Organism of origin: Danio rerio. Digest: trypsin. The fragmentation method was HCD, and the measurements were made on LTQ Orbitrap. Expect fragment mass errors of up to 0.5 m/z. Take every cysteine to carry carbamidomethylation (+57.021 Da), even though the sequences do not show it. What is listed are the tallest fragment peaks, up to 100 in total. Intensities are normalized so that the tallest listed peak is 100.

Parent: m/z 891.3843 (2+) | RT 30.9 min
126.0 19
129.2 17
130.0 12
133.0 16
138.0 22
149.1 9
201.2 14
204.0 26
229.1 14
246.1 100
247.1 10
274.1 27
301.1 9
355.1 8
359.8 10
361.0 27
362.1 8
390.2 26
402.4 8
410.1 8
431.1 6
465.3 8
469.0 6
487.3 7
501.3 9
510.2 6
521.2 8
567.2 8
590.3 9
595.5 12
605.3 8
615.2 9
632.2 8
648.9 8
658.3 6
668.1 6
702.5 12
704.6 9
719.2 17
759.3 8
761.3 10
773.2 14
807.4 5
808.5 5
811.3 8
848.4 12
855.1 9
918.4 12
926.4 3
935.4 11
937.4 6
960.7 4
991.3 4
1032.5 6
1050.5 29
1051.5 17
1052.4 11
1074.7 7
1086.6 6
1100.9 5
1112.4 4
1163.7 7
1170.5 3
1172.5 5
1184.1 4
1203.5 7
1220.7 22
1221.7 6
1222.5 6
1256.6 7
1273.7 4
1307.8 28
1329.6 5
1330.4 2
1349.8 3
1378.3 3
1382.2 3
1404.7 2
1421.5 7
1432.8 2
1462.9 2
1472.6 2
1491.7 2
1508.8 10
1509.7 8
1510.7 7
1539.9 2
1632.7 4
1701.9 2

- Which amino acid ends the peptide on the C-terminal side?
  The residue is lysine (K).

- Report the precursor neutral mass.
  Take the m/z, subtract 1.00728, multiply what remains by 2, and you get 1780.754 Da.

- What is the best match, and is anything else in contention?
  CLSNSGIDSESNQNEK
ID confidence: near certain, 99%
Alternatives: none

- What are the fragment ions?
  390.2 y3, 632.2 y5, 719.2 y6, 848.4 y7, 935.4 y8, 1050.5 y9, 1163.7 y10, 1220.7 y11, 1421.5 y13, 1508.8 y14, 811.3 y15(2+), 274.1 b2, 361.0 b3, 129.2 y1-H2O, 501.3 y4-NH3, 615.2 y5-NH3, 918.4 y8-NH3, 1032.5 y9-H2O, 1203.5 y11-NH3, 1491.7 y14-NH3, 133.0 a1, 246.1 a2, 362.1 b3 iso1, 1051.5 y9 iso1, 1221.7 y11 iso1, 1509.7 y14 iso1

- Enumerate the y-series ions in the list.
  y3, y5, y6, y7, y8, y9, y10, y11, y13, y14 and y15.

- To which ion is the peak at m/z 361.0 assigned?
  Identity of m/z 361.0: b3 - the first 3 residues (CLS), charge 1+.

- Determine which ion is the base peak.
  The ion a2 accounts for m/z 246.1: the first 2 residues (CL), charge 1+, minus CO.